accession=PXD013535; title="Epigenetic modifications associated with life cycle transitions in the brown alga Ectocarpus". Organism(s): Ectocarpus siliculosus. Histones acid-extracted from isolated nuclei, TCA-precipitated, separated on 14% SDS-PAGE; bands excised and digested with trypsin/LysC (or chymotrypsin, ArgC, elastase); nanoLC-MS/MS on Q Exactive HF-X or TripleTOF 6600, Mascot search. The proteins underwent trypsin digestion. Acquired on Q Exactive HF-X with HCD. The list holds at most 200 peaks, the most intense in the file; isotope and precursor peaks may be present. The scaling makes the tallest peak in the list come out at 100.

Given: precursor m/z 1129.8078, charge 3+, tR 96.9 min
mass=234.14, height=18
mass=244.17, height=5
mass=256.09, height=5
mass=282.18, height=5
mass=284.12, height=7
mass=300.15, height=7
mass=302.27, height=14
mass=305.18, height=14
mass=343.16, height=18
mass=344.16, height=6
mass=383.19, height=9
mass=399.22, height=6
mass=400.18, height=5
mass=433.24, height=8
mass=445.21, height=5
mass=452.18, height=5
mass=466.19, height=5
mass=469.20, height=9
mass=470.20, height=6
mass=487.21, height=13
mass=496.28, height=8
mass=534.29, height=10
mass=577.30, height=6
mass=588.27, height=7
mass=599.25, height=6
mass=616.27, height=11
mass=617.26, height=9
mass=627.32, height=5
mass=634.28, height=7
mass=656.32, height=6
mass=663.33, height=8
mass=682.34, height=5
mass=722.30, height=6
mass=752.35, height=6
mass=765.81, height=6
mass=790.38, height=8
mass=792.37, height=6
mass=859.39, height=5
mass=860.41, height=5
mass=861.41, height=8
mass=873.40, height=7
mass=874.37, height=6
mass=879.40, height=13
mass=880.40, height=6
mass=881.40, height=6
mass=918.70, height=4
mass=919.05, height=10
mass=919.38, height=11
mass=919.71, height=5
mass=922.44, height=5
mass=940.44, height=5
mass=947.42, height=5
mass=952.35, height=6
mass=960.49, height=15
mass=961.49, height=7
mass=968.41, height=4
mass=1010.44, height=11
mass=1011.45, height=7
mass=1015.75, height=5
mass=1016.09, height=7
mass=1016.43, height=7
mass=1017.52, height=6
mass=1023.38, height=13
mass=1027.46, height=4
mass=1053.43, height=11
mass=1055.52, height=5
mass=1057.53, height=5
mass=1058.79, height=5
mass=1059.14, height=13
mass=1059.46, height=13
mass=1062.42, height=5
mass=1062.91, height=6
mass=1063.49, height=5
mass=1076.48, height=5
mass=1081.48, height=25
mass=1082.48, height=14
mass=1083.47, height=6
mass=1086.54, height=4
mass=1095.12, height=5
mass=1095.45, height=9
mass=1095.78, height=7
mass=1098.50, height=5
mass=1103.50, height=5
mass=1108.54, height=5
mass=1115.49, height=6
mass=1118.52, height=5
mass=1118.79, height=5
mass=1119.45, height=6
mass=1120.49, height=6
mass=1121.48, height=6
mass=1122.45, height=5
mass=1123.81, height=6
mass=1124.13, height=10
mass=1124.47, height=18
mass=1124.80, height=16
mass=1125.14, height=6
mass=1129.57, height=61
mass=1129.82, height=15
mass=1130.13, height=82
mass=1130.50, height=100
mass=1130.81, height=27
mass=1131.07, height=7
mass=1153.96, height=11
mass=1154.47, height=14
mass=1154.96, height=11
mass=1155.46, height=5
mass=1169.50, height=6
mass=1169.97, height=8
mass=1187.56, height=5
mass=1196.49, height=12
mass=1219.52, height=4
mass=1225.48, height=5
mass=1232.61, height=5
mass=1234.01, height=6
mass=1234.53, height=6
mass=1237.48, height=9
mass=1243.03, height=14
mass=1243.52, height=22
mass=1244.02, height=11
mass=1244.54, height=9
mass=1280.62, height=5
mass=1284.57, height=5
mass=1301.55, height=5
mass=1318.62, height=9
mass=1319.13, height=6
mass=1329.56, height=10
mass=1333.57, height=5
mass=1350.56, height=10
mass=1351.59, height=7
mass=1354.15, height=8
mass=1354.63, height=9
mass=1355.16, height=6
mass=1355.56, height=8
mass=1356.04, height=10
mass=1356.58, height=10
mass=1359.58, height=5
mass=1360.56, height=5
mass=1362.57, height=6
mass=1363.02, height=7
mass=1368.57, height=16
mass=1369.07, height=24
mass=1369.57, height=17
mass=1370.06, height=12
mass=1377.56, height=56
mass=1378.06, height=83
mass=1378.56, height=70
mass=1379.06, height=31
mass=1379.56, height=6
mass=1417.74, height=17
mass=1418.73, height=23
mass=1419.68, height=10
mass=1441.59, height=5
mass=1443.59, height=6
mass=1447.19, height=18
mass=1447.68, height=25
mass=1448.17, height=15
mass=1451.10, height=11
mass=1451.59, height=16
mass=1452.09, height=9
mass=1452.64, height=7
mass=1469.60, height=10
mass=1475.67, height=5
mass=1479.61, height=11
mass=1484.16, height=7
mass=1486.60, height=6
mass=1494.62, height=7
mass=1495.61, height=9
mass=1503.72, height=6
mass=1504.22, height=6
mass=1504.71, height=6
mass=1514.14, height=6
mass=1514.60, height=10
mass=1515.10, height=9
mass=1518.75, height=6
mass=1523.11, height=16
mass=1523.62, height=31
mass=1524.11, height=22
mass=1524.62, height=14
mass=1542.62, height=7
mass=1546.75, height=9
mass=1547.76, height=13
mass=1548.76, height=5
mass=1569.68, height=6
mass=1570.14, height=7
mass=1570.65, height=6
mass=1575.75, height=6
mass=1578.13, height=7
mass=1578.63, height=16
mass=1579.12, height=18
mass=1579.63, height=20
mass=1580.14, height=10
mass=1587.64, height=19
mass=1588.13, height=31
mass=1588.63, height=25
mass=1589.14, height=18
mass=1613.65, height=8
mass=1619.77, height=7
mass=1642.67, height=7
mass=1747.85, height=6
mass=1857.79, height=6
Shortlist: unidentified